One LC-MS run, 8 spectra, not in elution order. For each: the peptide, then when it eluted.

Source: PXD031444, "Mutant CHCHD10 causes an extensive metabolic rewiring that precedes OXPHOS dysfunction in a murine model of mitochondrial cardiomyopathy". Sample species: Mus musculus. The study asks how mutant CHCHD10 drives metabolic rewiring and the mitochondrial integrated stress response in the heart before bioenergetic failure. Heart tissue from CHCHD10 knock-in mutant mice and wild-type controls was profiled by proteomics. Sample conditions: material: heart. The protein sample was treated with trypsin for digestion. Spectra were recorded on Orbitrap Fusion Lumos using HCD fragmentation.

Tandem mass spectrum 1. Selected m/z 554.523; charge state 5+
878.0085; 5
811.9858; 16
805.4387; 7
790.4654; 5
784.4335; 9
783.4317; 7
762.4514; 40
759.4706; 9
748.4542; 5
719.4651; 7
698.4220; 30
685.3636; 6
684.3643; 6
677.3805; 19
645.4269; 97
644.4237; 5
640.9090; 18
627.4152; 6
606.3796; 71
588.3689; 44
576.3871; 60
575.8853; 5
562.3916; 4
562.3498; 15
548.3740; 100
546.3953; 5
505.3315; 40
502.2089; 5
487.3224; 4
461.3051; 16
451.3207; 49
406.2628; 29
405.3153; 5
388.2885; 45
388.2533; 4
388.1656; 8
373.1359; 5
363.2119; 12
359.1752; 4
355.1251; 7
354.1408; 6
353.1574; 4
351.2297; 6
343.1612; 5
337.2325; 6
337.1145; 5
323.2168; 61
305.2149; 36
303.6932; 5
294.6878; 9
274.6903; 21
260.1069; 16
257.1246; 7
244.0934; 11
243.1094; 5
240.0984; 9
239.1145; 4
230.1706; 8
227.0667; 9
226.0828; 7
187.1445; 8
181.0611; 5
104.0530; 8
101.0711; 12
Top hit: (+304.21)-TVTIK(+304.21)EDQVMQQNPPK(+304.21) (99%)
Annotated peaks: 101.0711 = immonium Q | 104.0530 = immonium M | 243.1094 = internal QN | 244.0934 = internal DQ | 257.1246 = internal QQ | 260.1069 = internal MQ | 274.6903 = y2++ | 305.2149 = cleaved tag | 323.2168 = y3++ | 343.1612 = internal DQV | 355.1251 = internal EDQ-H2O | 359.1752 = internal QVM | 373.1359 = internal EDQ | 388.1656 = internal MQQ | 406.2628 = b1 | 451.3207 = y1 | 487.3224 = b2-H2O | 502.2089 = internal MQQN | 505.3315 = b2 | 546.3953 = internal IK(+304.21) | 548.3740 = y2 | 562.3498 = internal K(+304.21)E | 576.3871 = b5++ | 588.3689 = b3-H2O | 606.3796 = b3 | 627.4152 = y3-H2O | 640.9090 = b6++ | 645.4269 = y3 | 677.3805 = internal K(+304.21)ED | 698.4220 = b7++ | 719.4651 = b4 | 759.4706 = y4 | 762.4514 = b8++ | 790.4654 = internal IK(+304.21)ED | 805.4387 = internal K(+304.21)EDQ | 811.9858 = b9++
RT (min): 50.6

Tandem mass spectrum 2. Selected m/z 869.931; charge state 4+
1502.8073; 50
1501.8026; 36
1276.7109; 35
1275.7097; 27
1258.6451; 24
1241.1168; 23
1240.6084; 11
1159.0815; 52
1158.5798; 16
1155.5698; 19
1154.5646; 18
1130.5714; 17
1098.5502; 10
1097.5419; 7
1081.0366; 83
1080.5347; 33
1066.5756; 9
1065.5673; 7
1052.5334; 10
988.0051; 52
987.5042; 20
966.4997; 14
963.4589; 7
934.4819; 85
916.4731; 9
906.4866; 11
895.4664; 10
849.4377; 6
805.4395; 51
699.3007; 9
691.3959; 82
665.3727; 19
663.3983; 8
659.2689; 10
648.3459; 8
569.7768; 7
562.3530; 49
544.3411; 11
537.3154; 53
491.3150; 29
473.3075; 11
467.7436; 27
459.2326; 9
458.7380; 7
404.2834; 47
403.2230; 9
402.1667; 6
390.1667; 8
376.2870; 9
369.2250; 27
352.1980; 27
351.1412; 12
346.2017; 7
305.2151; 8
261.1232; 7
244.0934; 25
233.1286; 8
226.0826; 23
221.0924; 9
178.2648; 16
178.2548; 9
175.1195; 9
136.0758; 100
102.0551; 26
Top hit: (+304.21)-VSAENEYGVGEPYEM(+15.99)PEPIVATEQPAPPR (99%)
Annotated peaks: 102.0551 = immonium E | 136.0758 = immonium Y | 175.1195 = y1 | 221.0924 = internal YG | 226.0826 = internal EN-H2O | 233.1286 = internal PY-CO | 244.0934 = internal EN | 261.1232 = internal PY | 305.2151 = cleaved tag | 352.1980 = y3-NH3 | 369.2250 = y3 | 376.2870 = a1 | 390.1667 = internal EPY | 404.2834 = b1 | 473.3075 = b2-H2O | 491.3150 = b2 | 537.3154 = y5 | 544.3411 = b3-H2O | 562.3530 = b3 | 648.3459 = y6-NH3 | 663.3983 = a4 | 665.3727 = y6 | 691.3959 = b4 | 805.4395 = b5 | 895.4664 = y8 | 906.4866 = a6 | 916.4731 = b6-H2O | 934.4819 = b6 | 966.4997 = y9 | 1065.5673 = y10 | 1066.5756 = y10 13C | 1097.5419 = b7 | 1154.5646 = b8 | 1155.5698 = b8 13C | 1275.7097 = y12 | 1276.7109 = y12 13C | 1501.8026 = y14 | 1502.8073 = y14 13C
RT (min): 54.8

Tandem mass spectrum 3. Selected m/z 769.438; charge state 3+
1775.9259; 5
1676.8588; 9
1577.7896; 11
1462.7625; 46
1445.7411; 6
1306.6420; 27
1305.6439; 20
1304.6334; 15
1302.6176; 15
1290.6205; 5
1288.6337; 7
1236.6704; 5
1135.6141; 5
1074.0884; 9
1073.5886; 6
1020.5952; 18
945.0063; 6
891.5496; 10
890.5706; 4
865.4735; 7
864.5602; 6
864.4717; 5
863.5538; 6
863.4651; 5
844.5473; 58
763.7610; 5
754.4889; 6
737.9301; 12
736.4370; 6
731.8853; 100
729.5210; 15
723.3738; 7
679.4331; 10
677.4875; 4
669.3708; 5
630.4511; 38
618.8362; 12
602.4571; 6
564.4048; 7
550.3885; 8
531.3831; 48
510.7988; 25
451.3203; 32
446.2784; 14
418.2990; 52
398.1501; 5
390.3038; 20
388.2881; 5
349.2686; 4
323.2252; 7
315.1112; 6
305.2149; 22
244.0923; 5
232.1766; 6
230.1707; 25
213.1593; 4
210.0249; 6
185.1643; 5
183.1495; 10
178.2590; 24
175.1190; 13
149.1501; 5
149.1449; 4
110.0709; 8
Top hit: (+304.21)-LLVVDPETDEHFK(+304.21)R (99%)
Annotated peaks: 110.0709 = immonium H | 175.1190 = y1 | 185.1643 = internal LV-CO | 213.1593 = internal LV | 305.2149 = cleaved tag | 390.3038 = a1 | 418.2990 = b1 | 446.2784 = y4++ | 510.7988 = y5++ | 531.3831 = b2 | 602.4571 = a3 | 618.8362 = y7++ | 630.4511 = b3 | 723.3738 = y9-NH3++ | 729.5210 = b4 | 731.8853 = y9++ | 754.4889 = y3 | 763.7610 = precursor-NH3+++ | 844.5473 = b5 | 891.5496 = y4 | 945.0063 = y13++ | 1020.5952 = y5 | 1135.6141 = y6 | 1236.6704 = y7 | 1445.7411 = y9-NH3 | 1462.7625 = y9 | 1577.7896 = y10 | 1676.8588 = y11 | 1775.9259 = y12
RT (min): 57.4

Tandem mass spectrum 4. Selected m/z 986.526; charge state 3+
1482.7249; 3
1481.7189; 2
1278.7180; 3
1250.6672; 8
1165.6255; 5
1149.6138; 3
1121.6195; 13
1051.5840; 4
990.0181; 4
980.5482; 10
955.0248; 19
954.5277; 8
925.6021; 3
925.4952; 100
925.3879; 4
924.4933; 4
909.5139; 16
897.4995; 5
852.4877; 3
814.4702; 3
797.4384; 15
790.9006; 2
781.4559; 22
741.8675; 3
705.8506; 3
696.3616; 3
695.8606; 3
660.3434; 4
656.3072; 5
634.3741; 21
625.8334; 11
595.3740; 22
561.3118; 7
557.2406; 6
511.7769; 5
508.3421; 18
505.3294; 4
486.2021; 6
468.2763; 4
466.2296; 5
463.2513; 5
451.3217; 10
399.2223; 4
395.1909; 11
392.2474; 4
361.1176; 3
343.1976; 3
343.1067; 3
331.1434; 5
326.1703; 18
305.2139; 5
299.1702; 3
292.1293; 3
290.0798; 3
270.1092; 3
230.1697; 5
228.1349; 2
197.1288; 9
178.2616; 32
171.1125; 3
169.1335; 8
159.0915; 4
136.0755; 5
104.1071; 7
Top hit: (+304.21)-SLEYQPVEC(+57.02)AVVINAAGAWSGK(+304.21) (99%)
Annotated peaks: 136.0755 = immonium Y | 159.0915 = immonium W | 169.1335 = internal PV-CO | 171.1125 = internal AV | 197.1288 = internal PV | 228.1349 = internal IN | 290.0798 = internal EC(+57.02) | 292.1293 = internal YQ | 299.1702 = internal INA | 305.2139 = cleaved tag | 326.1703 = internal PVE | 331.1434 = internal C(+57.02)AV | 343.1067 = internal EC(+57.02)A-H2O | 361.1176 = internal EC(+57.02)A | 392.2474 = b1 | 451.3217 = y1 | 486.2021 = internal PVEC(+57.02) | 505.3294 = b2 | 508.3421 = y2 | 557.2406 = internal PVEC(+57.02)A | 595.3740 = y3 | 634.3741 = b3 | 656.3072 = internal PVEC(+57.02)AV | 781.4559 = y4 | 797.4384 = b4 | 852.4877 = y5 | 897.4995 = a5 | 909.5139 = y6 | 925.4952 = b5 | 980.5482 = y7 | 1051.5840 = y8 | 1121.6195 = b7 | 1165.6255 = y9 | 1250.6672 = b8 | 1278.7180 = y10 | 1481.7189 = b10 | 1482.7249 = b10 13C
RT (min): 92.8

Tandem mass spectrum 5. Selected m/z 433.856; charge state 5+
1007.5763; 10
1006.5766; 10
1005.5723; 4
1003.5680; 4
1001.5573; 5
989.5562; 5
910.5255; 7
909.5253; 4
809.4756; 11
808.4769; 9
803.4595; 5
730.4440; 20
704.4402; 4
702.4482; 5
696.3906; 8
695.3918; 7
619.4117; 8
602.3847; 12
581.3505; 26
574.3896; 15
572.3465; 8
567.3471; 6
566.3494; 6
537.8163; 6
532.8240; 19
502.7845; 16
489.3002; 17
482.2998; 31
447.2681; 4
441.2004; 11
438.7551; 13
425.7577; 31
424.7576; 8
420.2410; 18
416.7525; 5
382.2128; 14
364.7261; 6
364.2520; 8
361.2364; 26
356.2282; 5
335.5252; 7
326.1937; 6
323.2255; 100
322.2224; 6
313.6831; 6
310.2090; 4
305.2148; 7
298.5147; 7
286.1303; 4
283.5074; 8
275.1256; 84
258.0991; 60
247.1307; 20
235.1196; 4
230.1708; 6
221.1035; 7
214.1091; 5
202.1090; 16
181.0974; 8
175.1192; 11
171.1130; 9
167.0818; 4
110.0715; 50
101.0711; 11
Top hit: (+304.21)-HHPSIQPTLEGGK(+304.21)R (99%)
Annotated peaks: 101.0711 = immonium Q | 110.0715 = immonium H | 175.1192 = y1 | 305.2148 = cleaved tag | 335.5252 = b6+++ | 361.2364 = y4++ | 382.2128 = b4++ | 416.7525 = y5-H2O++ | 425.7577 = y5++ | 438.7551 = b5++ | 482.2998 = y6++ | 502.7845 = b6++ | 532.8240 = y7++ | 572.3465 = y8-H2O++ | 581.3505 = y8++ | 704.4402 = y4-NH3
RT (min): 16.0

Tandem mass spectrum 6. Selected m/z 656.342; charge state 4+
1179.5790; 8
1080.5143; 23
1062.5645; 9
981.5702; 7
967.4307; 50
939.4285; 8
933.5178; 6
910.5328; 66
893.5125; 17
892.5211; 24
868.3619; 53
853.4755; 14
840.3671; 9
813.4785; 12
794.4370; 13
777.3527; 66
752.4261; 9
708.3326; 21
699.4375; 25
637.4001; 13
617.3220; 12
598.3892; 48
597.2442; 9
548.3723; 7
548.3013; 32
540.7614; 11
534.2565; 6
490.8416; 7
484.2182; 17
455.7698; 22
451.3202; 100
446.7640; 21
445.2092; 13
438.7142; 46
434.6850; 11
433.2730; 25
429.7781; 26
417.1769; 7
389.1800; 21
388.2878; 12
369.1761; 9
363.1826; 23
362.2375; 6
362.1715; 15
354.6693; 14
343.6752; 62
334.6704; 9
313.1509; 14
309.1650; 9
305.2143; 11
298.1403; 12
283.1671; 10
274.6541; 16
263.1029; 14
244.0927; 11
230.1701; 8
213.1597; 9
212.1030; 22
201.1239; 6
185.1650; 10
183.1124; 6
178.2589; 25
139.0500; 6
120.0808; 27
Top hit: (+304.21)-GADC(+57.02)C(+57.02)VLVFDVTAPNTFK(+304.21) (99%)
Annotated peaks: 120.0808 = immonium F | 183.1124 = internal VT-H2O | 185.1650 = internal VL-CO | 201.1239 = internal VT | 212.1030 = internal PN | 213.1597 = internal VL | 263.1029 = internal FD | 305.2143 = cleaved tag | 313.1509 = internal PNT | 362.1715 = internal VFD | 362.2375 = b1 | 433.2730 = b2 | 446.7640 = y5-H2O++ | 451.3202 = y1 | 455.7698 = y5++ | 548.3013 = b3 | 598.3892 = y2 | 699.4375 = y3 | 708.3326 = b4 | 813.4785 = y4 | 840.3671 = a5 | 868.3619 = b5 | 892.5211 = y5-H2O | 893.5125 = y5-NH3 | 910.5328 = y5 | 967.4307 = b6 | 981.5702 = y6 | 1080.5143 = b7 | 1179.5790 = b8
RT (min): 91.1

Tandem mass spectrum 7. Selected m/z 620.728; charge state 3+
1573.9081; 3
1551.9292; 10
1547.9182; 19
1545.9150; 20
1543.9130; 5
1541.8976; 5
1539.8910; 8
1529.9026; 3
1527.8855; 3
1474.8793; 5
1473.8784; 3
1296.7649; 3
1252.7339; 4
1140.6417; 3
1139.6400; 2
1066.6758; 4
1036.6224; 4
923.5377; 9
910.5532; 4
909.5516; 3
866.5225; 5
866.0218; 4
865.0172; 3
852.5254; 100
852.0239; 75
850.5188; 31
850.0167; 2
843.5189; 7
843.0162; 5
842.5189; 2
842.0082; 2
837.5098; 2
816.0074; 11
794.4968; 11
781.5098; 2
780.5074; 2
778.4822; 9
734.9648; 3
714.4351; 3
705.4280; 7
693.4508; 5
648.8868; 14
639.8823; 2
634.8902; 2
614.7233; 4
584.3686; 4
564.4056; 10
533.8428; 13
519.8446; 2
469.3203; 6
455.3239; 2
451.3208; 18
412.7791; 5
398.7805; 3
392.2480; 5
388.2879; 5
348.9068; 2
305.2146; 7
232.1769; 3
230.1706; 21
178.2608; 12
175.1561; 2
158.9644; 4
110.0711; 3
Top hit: (+304.21)-SK(+304.21)IETELK(+304.21) (99%)
Annotated peaks: 305.2146 = cleaved tag | 392.2480 = b1 | 412.7791 = b2++ | 451.3208 = y1 | 469.3203 = b3++ | 533.8428 = b4++ | 564.4056 = y2 | 584.3686 = b5++ | 614.7233 = precursor-H2O+++ | 639.8823 = b6-H2O++ | 648.8868 = b6++ | 693.4508 = y3 | 705.4280 = b7++ | 734.9648 = y7++ | 794.4968 = y4 | 923.5377 = y5 | 1036.6224 = y6 | 1066.6758 = b4 | 1296.7649 = b6
RT (min): 45.6

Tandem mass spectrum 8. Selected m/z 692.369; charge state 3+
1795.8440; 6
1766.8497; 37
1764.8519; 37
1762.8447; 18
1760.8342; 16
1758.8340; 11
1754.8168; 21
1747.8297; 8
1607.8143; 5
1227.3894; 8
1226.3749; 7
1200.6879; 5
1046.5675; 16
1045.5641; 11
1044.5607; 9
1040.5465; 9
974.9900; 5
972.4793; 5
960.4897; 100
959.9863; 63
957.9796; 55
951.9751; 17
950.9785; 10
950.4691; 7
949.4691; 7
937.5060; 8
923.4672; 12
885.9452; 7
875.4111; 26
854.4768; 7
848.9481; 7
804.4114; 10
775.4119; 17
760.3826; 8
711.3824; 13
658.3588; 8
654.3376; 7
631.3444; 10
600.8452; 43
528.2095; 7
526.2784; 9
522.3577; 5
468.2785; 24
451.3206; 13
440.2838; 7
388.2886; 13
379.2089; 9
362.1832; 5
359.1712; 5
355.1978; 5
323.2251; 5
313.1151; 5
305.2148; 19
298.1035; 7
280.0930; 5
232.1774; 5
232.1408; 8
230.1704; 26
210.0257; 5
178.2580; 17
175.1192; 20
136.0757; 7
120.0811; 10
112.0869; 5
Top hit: (+304.21)-YYEDNK(+304.21)QFFGR (99%)
Annotated peaks: 112.0869 = immonium R-NH3 | 120.0811 = immonium F | 136.0757 = immonium Y | 175.1192 = y1 | 232.1408 = y2 | 305.2148 = cleaved tag | 362.1832 = y3-NH3 | 379.2089 = y3 | 440.2838 = a1 | 468.2785 = b1 | 526.2784 = y4 | 600.8452 = y7++ | 631.3444 = b2 | 654.3376 = y5 | 658.3588 = y8++ | 711.3824 = b6++ | 760.3826 = b3 | 775.4119 = b7++ | 804.4114 = y10++ | 848.9481 = b8++ | 875.4111 = b4 | 1200.6879 = y7 | 1607.8143 = y10
RT (min): 51.5